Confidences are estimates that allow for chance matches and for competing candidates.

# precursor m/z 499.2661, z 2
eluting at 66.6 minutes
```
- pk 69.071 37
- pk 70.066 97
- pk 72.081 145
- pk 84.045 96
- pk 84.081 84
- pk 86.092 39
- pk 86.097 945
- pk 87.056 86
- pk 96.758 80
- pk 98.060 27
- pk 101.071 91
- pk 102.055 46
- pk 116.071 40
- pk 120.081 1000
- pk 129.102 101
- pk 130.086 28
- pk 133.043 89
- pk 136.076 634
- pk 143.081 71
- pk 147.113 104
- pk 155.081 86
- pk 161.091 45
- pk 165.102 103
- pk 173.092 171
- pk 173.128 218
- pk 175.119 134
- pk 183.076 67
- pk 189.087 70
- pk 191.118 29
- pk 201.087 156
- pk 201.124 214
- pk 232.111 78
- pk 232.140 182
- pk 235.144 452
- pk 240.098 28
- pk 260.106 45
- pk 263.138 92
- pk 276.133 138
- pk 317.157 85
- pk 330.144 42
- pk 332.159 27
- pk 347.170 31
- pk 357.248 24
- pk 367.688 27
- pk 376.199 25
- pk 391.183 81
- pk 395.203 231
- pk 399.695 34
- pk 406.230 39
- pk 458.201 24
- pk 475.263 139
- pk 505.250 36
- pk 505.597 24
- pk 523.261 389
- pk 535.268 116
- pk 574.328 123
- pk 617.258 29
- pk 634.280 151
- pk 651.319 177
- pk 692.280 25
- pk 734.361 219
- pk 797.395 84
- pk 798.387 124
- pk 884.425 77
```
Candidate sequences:
  ISYVETSAK, highly likely, 95%
Modified residues: none; Formula: C44H72N10O16; Matched intensity: 34%; Bonds covered: 5 of 8; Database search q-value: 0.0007; Residues whose order the peaks leave open: Y3-V4, T6-A8
Fragment ions: 147.113 (y1 +K), 406.230 (y4 +TSA), 535.268 (y5 +E), 797.395 (y7 +YV), 884.425 (y8 +S), 201.124 (b2 +IS), 129.102 (y1-18), 130.086 (y1-17), 173.128 (a2), 72.081 (imm(V)), 84.045 (imm(E-18)), 84.081 (imm(K-17)), 86.097 (imm(L/I)), 102.055 (imm(E)), 136.076 (imm(Y))
Likely also present: EAFQQYGR (2+, m/z 499.74): 175.119 (y1), 201.087 (b2), 232.140 (y2), 395.203 (y3), 523.261 (y4), 651.319 (y5), 798.387 (y6)

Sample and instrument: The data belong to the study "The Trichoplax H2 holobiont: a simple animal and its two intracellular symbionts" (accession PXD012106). Sample species: Trichoplax sp. H2. Sample details: material: whole animals. Protein cleavage by trypsin. MS2 spectra: HCD, acquired on Q Exactive.